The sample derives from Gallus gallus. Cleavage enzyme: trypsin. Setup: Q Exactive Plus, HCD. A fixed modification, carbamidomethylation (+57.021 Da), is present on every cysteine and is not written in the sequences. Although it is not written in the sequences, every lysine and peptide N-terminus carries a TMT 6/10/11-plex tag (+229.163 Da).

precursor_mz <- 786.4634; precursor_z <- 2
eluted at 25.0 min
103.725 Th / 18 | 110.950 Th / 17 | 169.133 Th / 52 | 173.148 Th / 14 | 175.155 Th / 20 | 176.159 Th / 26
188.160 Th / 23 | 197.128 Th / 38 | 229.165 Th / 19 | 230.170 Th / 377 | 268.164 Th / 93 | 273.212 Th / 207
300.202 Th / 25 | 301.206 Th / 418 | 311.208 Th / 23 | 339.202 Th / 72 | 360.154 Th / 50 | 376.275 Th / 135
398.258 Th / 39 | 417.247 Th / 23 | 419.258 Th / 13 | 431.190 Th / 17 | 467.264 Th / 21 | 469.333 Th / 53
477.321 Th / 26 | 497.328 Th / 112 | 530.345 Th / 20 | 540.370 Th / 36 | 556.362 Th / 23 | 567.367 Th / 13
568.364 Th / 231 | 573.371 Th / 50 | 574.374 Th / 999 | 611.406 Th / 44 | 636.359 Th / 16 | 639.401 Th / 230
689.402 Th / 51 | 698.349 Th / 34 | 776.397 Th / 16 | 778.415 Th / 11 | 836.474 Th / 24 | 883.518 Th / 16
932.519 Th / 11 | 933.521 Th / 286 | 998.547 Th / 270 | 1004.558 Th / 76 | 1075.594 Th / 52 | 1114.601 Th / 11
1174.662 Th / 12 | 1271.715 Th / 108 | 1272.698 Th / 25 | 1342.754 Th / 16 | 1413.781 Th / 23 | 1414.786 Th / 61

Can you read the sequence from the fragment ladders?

Precursor: m/z 786.4634; charge: 2+; neutral mass: 1570.912 Da.

From a start of water plus a proton (19.018), the y ions read from the C-terminal end:
y1 376.275: +357.257 = K(+229.16)
y2 477.321: +101.046 = T
y3 574.374: +97.053 = P
y4 689.402: +115.028 = D
y5 836.474: +147.072 = F
y6 933.521: +97.047 = P
y7 1004.558: +71.037 = A
y8 1075.594: +71.036 = A
y9 1174.662: +99.068 = V
y10 1271.715: +97.053 = P
Last y -> MH+ (whole peptide): 300.20 = A with the terminal +229.16

The b ladder begins at 1.007 (a proton) and is read from the N-terminus:
b1 301.206: +300.199 = A with the terminal +229.16
b2 398.258: +97.052 = P
b3 497.328: +99.070 = V
b4 568.364: +71.036 = A
b5 639.401: +71.037 = A
b7 883.518: +244.117 = perhaps F + P, or L/I + M (order unknown)
b8 998.547: +115.029 = D
Remainder from the last b ion to MH+ minus water: 555.36 = a stretch that the mass alone does not identify

For the matched peptide, APVAAPFDPTK, the calculated mass is 1570.912 Da.

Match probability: 0.99
Explained peaks:
574.374	y(3)
301.206	b(1)
230.170	cleaved tag
933.521	y(6)
998.547	b(8)
568.364	b(4)
639.401	b(5)
273.212	a(1)
376.275	y(1)
497.328	b(3)
1271.715	y(10)
268.164	internal-PVA
1004.558	y(7)
339.202	internal-PVAA
469.333	a(3)
169.133	internal-PV-CO
1075.594	y(8)
689.402	y(4)
360.154	internal-PFD
611.406	a(5)
398.258	b(2)
197.128	internal-PV
540.370	a(4)
477.321	y(2)
836.474	y(5)
556.362	y(3)-H2O
467.264	y(6)^2
431.190	internal-APFD
636.359	y(10)^2
883.518	b(7)
1174.662	y(9)